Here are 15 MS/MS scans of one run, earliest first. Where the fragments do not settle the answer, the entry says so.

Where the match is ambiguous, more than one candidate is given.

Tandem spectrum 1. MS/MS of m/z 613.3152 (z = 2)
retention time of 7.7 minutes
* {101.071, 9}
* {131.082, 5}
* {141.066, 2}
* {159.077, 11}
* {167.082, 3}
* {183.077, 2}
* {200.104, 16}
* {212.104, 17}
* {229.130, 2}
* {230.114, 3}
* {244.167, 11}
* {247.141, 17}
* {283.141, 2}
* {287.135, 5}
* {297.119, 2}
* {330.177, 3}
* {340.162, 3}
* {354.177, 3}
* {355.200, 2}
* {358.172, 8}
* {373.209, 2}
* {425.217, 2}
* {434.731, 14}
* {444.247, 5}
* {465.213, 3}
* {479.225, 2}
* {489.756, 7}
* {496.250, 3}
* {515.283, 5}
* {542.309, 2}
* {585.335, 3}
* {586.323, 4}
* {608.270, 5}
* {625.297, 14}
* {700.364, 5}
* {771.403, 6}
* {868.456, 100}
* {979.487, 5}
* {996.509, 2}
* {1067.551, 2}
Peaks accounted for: y2 (244.167), y3 (373.209), y4 (444.247), y5 (515.283), y6 (586.323), y7 (700.364), y8 (771.403), y9 (868.456), y9^2 (434.731), y10 (996.509), y11 (1067.551), b2 (159.077), b3 (230.114), b4 (358.172), y3-H2O (355.200), y10-NH3 (979.487), y10-H2O^2 (489.756), b2-H2O (141.066), b3-H2O (212.104), b4-H2O (340.162), a2 (131.082), a4 (330.177), internal AQ (200.104), internal PAN (283.141), internal SAQ (287.135), internal PANA (354.177), internal PANAA (425.217), internal PANAAA (496.250), imm. Q (101.071)
Top hit: ASAQPANAAAEPK
Reliability: 99%
Cleavages seen: 10 of 12

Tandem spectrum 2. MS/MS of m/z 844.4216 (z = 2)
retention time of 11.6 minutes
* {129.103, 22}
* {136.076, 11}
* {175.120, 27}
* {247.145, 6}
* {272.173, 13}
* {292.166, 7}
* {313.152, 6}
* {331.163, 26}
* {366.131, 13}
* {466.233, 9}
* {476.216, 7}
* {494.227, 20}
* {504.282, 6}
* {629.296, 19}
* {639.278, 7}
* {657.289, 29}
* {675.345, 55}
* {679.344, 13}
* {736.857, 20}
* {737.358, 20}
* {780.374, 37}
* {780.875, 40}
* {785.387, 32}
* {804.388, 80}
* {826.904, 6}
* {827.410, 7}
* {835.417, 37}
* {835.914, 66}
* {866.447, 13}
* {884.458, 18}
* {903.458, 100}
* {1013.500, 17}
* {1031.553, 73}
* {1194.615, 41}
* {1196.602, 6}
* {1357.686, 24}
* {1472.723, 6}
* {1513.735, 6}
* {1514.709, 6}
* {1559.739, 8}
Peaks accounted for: y1 (175.120), y4 (504.282), y6 (675.345), y7 (804.388), y8 (903.458), y9 (1031.553), y10 (1194.615), y11 (1357.686), y11^2 (679.344), y12^2 (736.857), y13 (1559.739), y13^2 (780.374), b3 (331.163), b4 (494.227), b5 (657.289), b6 (785.387), b7 (884.458), b8 (1013.500), b13 (1513.735), b3-H2O (313.152), b4-H2O (476.216), b5-H2O (639.278), b7-H2O (866.447), a4 (466.233), a5 (629.296), precursor-H2O^2 (835.417), precursor-NH3^2 (835.914), internal YK (292.166), internal SDY (366.131), imm. Y (136.076), y12^2 M+1 (737.358), y13^2 M+1 (780.875)
Top hit: KSDYYKVEGNTVER
Reliability: 99%
Cleavages seen: 10 of 13

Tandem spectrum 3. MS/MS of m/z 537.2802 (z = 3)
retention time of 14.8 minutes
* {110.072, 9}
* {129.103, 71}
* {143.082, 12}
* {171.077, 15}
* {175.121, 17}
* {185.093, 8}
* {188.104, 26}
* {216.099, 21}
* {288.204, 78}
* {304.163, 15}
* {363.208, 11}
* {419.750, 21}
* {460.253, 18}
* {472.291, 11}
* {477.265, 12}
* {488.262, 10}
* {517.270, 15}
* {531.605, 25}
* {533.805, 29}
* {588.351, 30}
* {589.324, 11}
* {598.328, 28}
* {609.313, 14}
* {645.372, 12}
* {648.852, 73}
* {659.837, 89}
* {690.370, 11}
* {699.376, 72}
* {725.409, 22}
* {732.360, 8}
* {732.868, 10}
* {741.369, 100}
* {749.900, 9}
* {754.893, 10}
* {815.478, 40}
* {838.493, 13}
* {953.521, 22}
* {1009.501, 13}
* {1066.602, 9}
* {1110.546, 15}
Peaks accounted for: y1 (175.121), y2 (304.163), y10^2 (609.313), y11^2 (659.837), y12^2 (741.369), y12-H2O^2 (732.360), b3-H2O^2 (188.104), precursor-NH3^3 (531.605), y12-H2O^2 M+1 (732.868)
Top hit: KYTALSLRDEEER
Reliability: 99%
Cleavages seen: 5 of 12

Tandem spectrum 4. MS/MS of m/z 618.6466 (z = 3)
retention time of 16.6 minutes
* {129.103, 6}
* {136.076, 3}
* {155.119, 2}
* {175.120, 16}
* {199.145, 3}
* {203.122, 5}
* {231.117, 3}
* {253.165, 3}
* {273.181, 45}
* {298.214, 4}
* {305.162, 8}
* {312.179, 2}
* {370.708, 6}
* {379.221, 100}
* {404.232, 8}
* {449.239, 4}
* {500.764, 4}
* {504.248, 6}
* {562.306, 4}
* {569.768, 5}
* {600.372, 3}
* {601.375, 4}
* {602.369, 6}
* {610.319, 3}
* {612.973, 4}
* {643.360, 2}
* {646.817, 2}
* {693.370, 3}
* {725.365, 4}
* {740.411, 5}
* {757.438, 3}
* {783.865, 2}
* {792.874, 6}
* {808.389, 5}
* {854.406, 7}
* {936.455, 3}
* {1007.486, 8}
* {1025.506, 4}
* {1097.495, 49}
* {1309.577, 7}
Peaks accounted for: y1 (175.120), y4^2 (273.181), y6 (757.438), y6^2 (379.221), y8^2 (500.764), y10^2 (646.817), y12^2 (792.874), b4 (562.306), b5 (725.365), b6 (854.406), b8 (1097.495), b10 (1309.577), b12^2 (783.865), y5-NH3 (643.360), y6-NH3 (740.411), y6-NH3^2 (370.708), b2-NH3 (253.165), precursor-NH3^3 (612.973), imm. Y (136.076)
Top hit: IRYEYEQDPDTRLR
Reliability: 99%
Cleavages seen: 8 of 13

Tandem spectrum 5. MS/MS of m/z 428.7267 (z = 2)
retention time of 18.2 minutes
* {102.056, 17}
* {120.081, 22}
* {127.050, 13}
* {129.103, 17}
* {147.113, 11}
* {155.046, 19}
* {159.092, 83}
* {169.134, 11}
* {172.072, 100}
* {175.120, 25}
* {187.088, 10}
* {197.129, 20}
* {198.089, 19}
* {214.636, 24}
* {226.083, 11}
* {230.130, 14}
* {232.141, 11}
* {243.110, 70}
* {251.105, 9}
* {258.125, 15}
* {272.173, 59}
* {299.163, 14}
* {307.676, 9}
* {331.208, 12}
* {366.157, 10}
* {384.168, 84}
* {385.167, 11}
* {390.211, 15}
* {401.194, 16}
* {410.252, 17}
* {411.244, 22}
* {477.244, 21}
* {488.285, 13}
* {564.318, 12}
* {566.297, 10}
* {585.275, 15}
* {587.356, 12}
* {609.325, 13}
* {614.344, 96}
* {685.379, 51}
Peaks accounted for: y1 (175.120), y2 (232.141), y3 (331.208), y4^2 (214.636), y5 (614.344), y5^2 (307.676), y6 (685.379), b2 (172.072), b3 (243.110), y4-H2O (410.252), y5-NH3^2 (299.163), b2-NH3 (155.046), b3-NH3 (226.083), internal PV-CO (169.134), internal PV (197.129), internal AW-CO (230.130), internal AW (258.125), imm. W (159.092)
Top hit: GNAWPVGR
Reliability: 99%
Cleavages seen: 6 of 7

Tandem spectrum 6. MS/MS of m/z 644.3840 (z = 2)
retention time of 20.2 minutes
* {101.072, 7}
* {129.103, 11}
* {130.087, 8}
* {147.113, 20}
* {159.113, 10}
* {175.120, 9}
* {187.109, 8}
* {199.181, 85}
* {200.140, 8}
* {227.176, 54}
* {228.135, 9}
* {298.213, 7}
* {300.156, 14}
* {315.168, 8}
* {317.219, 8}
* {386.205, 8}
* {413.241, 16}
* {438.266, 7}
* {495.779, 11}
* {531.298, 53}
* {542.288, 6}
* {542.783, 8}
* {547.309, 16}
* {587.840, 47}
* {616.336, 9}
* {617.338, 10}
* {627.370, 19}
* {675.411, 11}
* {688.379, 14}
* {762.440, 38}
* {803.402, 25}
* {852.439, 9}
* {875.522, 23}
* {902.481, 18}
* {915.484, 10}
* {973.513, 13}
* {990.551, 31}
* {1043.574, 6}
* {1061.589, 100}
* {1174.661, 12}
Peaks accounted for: y1 (147.113), y3 (317.219), y5 (547.309), y6 (675.411), y7 (762.440), y8 (875.522), y8^2 (438.266), y9 (990.551), y9^2 (495.779), y10 (1061.589), y10^2 (531.298), y11^2 (587.840), b2 (227.176), b3 (298.213), b4 (413.241), y1-H2O (129.103), y1-NH3 (130.087), y10-H2O (1043.574), a2 (199.181), internal LAD (300.156)
Top hit: ILADLSKTEGIK
Reliability: 99%
Cleavages seen: 9 of 11

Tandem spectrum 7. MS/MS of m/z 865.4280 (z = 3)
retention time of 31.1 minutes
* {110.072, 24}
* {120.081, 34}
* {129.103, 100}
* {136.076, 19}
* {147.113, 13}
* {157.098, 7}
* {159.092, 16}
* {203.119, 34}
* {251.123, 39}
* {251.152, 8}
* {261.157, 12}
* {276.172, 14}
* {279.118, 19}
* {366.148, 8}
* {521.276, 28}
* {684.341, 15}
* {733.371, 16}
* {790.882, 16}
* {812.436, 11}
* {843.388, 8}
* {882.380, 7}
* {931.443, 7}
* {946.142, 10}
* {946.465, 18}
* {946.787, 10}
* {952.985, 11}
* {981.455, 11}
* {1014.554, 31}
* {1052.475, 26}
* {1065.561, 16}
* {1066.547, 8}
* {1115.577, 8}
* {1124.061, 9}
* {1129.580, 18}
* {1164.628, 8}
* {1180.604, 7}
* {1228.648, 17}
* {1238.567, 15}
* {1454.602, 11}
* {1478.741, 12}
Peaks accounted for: y1 (147.113), y7 (733.371), y10 (1014.554), y11 (1129.580), y12 (1228.648), b8 (882.380), b9 (981.455), b10 (1052.475), b11 (1238.567), b14^2 (790.882), b17^2 (931.443), y1-H2O (129.103), imm. H (110.072), imm. W (159.092)
Top hit: AGWNHNAMVAWKVDPAIVEEAGTK
Reliability: 90%
Cleavages seen: 9 of 23

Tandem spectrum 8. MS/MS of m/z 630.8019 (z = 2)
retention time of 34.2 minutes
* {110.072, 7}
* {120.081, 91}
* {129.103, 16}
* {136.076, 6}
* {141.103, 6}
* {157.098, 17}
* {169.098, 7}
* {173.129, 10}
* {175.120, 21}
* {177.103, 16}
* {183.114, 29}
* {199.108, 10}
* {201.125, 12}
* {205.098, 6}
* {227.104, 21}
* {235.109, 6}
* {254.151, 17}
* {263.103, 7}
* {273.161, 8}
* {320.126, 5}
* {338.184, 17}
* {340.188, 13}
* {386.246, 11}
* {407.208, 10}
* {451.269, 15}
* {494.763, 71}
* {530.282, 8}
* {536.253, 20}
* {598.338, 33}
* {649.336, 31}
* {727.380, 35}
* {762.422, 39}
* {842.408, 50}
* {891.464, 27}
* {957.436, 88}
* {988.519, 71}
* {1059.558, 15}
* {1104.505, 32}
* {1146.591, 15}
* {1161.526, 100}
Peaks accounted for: y1 (175.120), y2 (338.184), y3 (451.269), y4 (598.338), y5 (727.380), y6 (842.408), y7 (957.436), y8 (1104.505), y9 (1161.526), b2 (157.098), a2 (129.103), internal GF-CO (177.103), internal GF (205.098), internal FD-CO (235.109), internal FD (263.103), internal GFD (320.126), imm. F (120.081), imm. Y (136.076)
Top hit: VGFDDEFLYR
Reliability: 99%
Cleavages seen: 9 of 9
Probable second peptide in the scan: LSAPELLETMR, 2+, precursor 630.34. Ions: b2 (201.125), y3 (407.208), y4 (536.253), y5 (649.336), y6 (762.422), y7 (891.464), y8 (988.519), y9 (1059.558), y10 (1146.591)

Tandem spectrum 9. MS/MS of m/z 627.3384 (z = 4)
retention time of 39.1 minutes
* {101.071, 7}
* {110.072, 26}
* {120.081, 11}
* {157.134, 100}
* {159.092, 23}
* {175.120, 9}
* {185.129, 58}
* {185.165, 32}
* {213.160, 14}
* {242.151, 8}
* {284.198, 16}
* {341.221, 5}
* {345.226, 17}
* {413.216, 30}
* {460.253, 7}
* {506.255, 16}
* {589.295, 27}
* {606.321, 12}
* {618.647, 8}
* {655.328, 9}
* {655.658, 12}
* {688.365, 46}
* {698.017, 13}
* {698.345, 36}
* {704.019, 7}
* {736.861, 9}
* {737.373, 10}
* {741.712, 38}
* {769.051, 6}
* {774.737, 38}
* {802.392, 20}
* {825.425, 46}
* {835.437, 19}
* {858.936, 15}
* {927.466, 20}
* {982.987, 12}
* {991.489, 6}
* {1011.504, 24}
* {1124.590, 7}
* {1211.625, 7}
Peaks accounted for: y1 (175.120), y3 (345.226), y4 (460.253), y5 (589.295), y6 (688.365), y7 (825.425), y7^2 (413.216), y8 (1011.504), y8^2 (506.255), y9 (1124.590), y10 (1211.625), y10^2 (606.321), y13^2 (802.392), y14^2 (858.936), y15^2 (927.466), y15^3 (618.647), y16^2 (991.489), y17^3 (704.019), y18^3 (741.712), y19^3 (774.737), b2 (185.129), b3 (284.198), y16-NH3^2 (982.987), a2 (157.134), internal LV-CO (185.165), internal LV (213.160), internal LQ (242.151), internal VLQ (341.221), imm. Q (101.071), imm. H (110.072), imm. F (120.081), imm. W (159.092)
Top hit: ALVLQQHLMNFSLWHVEDVAR
Reliability: 99%
Cleavages seen: 16 of 20

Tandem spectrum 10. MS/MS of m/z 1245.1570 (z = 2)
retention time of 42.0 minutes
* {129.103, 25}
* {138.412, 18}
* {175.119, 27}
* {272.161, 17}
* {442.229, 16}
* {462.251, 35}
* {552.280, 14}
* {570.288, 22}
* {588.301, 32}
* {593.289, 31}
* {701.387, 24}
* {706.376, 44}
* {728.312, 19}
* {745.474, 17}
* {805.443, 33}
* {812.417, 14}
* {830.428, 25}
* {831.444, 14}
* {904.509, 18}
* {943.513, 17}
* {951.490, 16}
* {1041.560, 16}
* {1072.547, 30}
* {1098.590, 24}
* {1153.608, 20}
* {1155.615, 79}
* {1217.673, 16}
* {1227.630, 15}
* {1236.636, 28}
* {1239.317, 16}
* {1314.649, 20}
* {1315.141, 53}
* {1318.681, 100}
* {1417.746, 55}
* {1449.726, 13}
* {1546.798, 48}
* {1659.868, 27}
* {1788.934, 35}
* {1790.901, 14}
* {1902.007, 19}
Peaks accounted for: y1 (175.119), y4 (462.251), y5 (593.289), y6 (706.376), y7 (805.443), y8 (904.509), y9 (1041.560), y10 (1098.590), y11 (1155.615), y12 (1318.681), y13 (1417.746), y14 (1546.798), y15 (1659.868), y16 (1788.934), y17 (1902.007), b3 (272.161), b6 (588.301), b7 (701.387), b8 (830.428), b9 (943.513), b10 (1072.547), b5-H2O (442.229), b6-H2O (570.288), b8-H2O (812.417), b11-H2O (1153.608), precursor-NH3^2 (1236.636)
Top hit: ALSSTQIELEVYGGHVVLMGMVR
Reliability: 99%
Cleavages seen: 16 of 22

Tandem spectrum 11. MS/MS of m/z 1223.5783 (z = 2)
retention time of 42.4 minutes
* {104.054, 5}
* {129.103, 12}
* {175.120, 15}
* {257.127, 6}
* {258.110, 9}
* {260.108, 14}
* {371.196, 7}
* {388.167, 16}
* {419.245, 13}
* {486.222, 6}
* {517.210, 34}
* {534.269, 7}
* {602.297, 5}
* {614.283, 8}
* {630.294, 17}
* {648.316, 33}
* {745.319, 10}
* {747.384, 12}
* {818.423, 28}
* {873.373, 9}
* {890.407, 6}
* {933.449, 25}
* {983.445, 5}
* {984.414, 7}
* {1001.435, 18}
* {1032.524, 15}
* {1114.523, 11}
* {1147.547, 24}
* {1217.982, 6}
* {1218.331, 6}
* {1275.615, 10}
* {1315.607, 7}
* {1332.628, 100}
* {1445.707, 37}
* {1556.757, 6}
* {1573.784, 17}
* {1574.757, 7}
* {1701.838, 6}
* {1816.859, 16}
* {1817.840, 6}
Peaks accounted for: y1 (175.120), y3 (419.245), y4 (534.269), y5 (648.316), y6 (747.384), y7 (818.423), y8 (933.449), y9 (1032.524), y10 (1147.547), y11 (1275.615), y12 (1332.628), y13 (1445.707), y14 (1573.784), y15 (1701.838), y16 (1816.859), b2 (260.108), b3 (388.167), b4 (517.210), b5 (630.294), b6 (745.319), b7 (873.373), b8 (1001.435), b9 (1114.523), y12-NH3 (1315.607), y14-NH3 (1556.757), b8-NH3 (984.414), a5 (602.297), internal QQ (257.127), internal QE (258.110), internal QEI (371.196), internal QEID (486.222), imm. M (104.054)
Top hit: MQQEIDQQIGQDVDAVNDMLR
Reliability: 99%
Cleavages seen: 18 of 20

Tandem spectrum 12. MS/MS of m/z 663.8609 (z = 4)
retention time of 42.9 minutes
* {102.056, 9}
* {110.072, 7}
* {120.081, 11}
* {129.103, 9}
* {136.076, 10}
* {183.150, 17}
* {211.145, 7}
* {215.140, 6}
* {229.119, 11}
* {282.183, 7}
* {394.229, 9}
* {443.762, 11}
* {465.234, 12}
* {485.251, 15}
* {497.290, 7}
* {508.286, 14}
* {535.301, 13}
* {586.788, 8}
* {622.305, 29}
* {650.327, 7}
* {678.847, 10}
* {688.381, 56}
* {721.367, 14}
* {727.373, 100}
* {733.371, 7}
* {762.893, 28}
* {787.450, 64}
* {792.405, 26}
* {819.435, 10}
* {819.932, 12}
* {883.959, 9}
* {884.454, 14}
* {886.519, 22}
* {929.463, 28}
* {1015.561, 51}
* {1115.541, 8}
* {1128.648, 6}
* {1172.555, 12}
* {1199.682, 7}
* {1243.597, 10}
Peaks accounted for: y5 (535.301), y6 (650.327), y7 (721.367), y8 (792.405), y9 (929.463), y9^2 (465.234), y10 (1115.541), y11 (1172.555), y11^2 (586.788), y12 (1243.597), y12^2 (622.305), y13^2 (678.847), y14^2 (727.373), y14^3 (485.251), y15^2 (762.893), y16^2 (819.435), y17^2 (883.959), b6 (688.381), b7 (787.450), b7^2 (394.229), b8 (886.519), b8^2 (443.762), b9 (1015.561), b9^2 (508.286), b10 (1128.648), b11 (1199.682), internal PI-CO (183.150), internal PI (211.145), internal VE (229.119), internal LAP (282.183), imm. E (102.056), imm. H (110.072), imm. F (120.081), y16^2 M+1 (819.932), y17^2 M+1 (884.454)
Top hit: RVLGFDVVELAPIAGWHAADFAAAR
Reliability: 99%
Cleavages seen: 15 of 24

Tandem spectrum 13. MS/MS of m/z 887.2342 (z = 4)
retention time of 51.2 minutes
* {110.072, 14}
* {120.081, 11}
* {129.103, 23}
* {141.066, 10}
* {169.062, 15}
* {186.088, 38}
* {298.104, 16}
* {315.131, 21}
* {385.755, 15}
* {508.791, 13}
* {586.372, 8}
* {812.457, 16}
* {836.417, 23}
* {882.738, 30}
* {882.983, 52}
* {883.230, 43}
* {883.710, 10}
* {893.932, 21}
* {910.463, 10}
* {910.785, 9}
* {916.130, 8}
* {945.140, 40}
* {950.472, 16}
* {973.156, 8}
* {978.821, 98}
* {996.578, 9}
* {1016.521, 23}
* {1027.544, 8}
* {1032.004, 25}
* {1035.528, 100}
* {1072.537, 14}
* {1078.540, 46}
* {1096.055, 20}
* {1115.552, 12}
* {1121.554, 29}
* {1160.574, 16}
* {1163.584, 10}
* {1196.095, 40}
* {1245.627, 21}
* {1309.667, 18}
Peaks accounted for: y7 (812.457), y9 (996.578), y1-H2O (129.103), precursor-H2O^4 (882.738), precursor-NH3^4 (882.983), imm. H (110.072), imm. F (120.081), precursor-NH3^4 M+1 (883.230)
Top hit: EPLKSEFELFKEGQILFTYLHLAPEPQLTK
Reliability: 60%
Alternative assignments: other 40%

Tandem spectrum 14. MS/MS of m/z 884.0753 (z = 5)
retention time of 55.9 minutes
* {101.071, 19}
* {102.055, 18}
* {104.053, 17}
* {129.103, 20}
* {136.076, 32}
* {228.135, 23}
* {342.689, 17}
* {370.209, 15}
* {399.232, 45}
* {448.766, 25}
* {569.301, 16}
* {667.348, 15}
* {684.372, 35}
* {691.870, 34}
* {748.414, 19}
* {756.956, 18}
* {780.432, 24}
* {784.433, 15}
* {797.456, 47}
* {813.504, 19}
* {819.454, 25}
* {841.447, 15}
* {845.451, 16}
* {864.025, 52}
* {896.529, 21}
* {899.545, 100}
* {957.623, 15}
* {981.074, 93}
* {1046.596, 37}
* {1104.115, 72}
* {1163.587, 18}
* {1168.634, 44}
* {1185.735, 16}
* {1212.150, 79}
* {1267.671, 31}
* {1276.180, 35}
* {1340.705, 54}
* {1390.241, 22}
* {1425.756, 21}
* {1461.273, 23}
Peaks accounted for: y8 (957.623), y10 (1185.735), y13^2 (756.956), y14^2 (813.504), y15^2 (864.025), y16^2 (899.545), y17^2 (981.074), y18^2 (1046.596), y19^2 (1104.115), y20^2 (1168.634), y21^2 (1212.150), y22^2 (1276.180), y23^2 (1340.705), y24^2 (1390.241), y25^2 (1425.756), y26^2 (1461.273), b6 (684.372), b6^2 (342.689), b7 (797.456), b7^2 (399.232), b8 (896.529), b8^2 (448.766), b13^2 (691.870), b14^2 (748.414), b16^2 (819.454), y1-H2O (129.103), y22-NH3^2 (1267.671), b6-NH3 (667.348), b7-NH3 (780.432), b11-H2O^2 (569.301), a1 (101.071), internal VQ (228.135), internal NIAA (370.209), imm. E (102.055), imm. M (104.053), imm. Y (136.076)
Top hit: QKAEVQLVGDSINIAAVEQSEDMYATIDLVLDKLEAQLKK
Reliability: 99%
Cleavages seen: 20 of 39

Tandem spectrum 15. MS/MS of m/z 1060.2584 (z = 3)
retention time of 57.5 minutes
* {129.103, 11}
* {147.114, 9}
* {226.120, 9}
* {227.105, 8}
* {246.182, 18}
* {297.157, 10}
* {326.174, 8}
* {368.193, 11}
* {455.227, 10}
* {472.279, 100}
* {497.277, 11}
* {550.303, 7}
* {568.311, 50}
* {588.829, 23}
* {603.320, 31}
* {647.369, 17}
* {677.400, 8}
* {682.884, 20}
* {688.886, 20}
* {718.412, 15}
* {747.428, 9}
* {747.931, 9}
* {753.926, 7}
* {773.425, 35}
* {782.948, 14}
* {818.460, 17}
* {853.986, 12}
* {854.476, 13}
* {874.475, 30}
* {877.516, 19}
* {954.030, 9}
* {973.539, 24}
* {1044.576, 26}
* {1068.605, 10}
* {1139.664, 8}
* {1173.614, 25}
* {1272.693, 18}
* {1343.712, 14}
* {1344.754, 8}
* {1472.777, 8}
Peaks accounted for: y1 (147.114), y2 (246.182), y4 (472.279), y5 (603.320), y7 (773.425), y8 (874.475), y9 (973.539), y10 (1044.576), y11 (1173.614), y12 (1272.693), y13 (1343.712), y14 (1472.777), b5 (497.277), b6 (568.311), b9 (877.516), y1-H2O (129.103), b6-H2O (550.303), internal PQ (226.120), internal PE (227.105), internal PQA (297.157), internal PEV (326.174), internal PQAA (368.193)
Top hit: LSPQAAPLVTLMTAVAAAEAVEAVTGLMPEVK
Reliability: 90%
Cleavages seen: 15 of 31

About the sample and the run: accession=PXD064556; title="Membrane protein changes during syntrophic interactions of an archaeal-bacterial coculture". Organisms in this study: Nitratidesulfovibrio vulgaris str. Hildenborough and Methanococcus maripaludis S2. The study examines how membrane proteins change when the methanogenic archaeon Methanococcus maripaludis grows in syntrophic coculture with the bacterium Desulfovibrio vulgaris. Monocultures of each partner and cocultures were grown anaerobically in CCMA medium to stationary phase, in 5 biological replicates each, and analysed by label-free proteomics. Sample details: material: whole cells; medium: CCMA medium, anaerobic, 37 °C; time: stationary phase. Digestion was done with trypsin. Instrument: Orbitrap Exploris 480; fragmentation: HCD.